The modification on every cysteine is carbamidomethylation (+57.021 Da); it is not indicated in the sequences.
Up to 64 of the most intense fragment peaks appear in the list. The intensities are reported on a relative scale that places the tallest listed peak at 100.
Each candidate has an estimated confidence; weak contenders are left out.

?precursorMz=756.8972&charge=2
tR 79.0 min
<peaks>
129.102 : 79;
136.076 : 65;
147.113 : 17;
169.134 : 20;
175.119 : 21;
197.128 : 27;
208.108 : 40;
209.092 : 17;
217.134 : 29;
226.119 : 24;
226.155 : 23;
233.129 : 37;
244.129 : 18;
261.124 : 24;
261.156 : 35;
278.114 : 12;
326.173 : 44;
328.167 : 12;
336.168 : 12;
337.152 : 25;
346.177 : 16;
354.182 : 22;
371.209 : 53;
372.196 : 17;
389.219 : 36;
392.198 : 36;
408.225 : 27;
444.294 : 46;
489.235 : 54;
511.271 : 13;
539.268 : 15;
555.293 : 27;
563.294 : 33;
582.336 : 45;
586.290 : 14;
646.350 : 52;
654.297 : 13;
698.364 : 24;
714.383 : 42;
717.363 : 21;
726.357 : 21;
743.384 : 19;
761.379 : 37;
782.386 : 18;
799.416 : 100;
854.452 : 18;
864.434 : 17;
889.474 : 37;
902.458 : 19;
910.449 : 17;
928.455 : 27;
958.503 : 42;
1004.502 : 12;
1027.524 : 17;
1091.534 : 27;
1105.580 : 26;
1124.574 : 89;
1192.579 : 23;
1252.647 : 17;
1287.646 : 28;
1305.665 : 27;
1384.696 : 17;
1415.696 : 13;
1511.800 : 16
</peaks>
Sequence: KPYPVEPFFFNK - 99%
Calculated monoisotopic mass: 1511.7813 Da
Error: -1.0 ppm
Bonds covered: 10 of 11
Protein: Fumarylacetoacetase-like C-terminal domain-containing protein (g.39909, A0A1B6GRW8)
Residues: 155-166
Precursor neutral mass: 1511.780 Da
Order not fixed by the main ion series: P7-F8
Interpreted peaks: y(1) 147.113, y(2) 261.156, y(3) 408.225, y(4) 555.293, y(6) 799.416, y(7) 928.455, y(8) 1027.524, y(9) 1124.574, y(10) 1287.646, y(11) 1384.696, b(2) 226.155, b(3) 389.219, b(6) 714.383, b(8) 958.503, b(9) 1105.580, b(10) 1252.647, y(1)-H2O 129.102, y(2)-NH3 244.129, y(6)-NH3 782.386, y(7)-H2O 910.449, b(3)-H2O 371.209, b(3)-NH3 372.196, PV-CO internal 169.134, PV internal 197.128, PY-CO internal 233.129, PY internal 261.124, PVE internal 326.173, PFF internal 392.198, YPVE internal 489.235, PFFF internal 539.268, PYPVE internal 586.290, PVEPFF internal 717.363, Y immonium 136.076

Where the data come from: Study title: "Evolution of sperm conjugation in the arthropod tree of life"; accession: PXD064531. Sample conditions: organism: Cuerna striata; material: spermatostyles (pooled from several males); extract: SDS-PAGE gel slice, in-gel tryptic digest; fraction: gel slice 3. The peptides result from digestion with trypsin. Instrument | Orbitrap Fusion Lumos.